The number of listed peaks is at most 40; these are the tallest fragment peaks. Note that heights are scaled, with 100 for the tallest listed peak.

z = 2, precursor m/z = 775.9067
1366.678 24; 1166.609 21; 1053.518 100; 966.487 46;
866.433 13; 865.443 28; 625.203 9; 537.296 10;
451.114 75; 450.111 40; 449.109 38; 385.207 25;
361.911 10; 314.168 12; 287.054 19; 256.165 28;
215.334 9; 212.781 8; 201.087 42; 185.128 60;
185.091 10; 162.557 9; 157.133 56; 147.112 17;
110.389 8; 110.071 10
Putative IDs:
1) AIAELSTAEQNYLK (99%)
PTMs: none
Precursor error: +0.0 ppm
Explained intensity: 65%
Precursor neutral mass: 1549.799 Da
Termini: one end was not made by the enzyme
Residues whose order the peaks leave open: A1-I2, A8-Q10, N11-L13
Annotation: 147.112 y1 | 537.296 y4 | 865.443 y7 | 966.487 y8 | 1053.518 y9 | 1166.609 y10 | 1366.678 y12 | 185.128 b2 | 256.165 b3 | 385.207 b4 | 157.133 a2 | 201.087 internal-AE | 314.168 internal-IAE

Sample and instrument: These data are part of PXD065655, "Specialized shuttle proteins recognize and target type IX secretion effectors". organism=Flavobacterium johnsoniae. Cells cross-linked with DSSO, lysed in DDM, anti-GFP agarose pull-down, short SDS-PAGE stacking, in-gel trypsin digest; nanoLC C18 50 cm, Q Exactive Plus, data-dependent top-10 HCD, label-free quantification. Recorded for this sample: strain: CJ1827 (streptomycin-resistant derivative of ATCC 17061); material: cell lysate; medium: Casitone Yeast Extract (CYE); extract: anti-GFP co-immunoprecipitation after DSSO cross-linking. The peptides come from proteins digested with trypsin. Acquisition was done on Q Exactive Plus. Charge deconvolution was applied to those fragments whose charge was readable.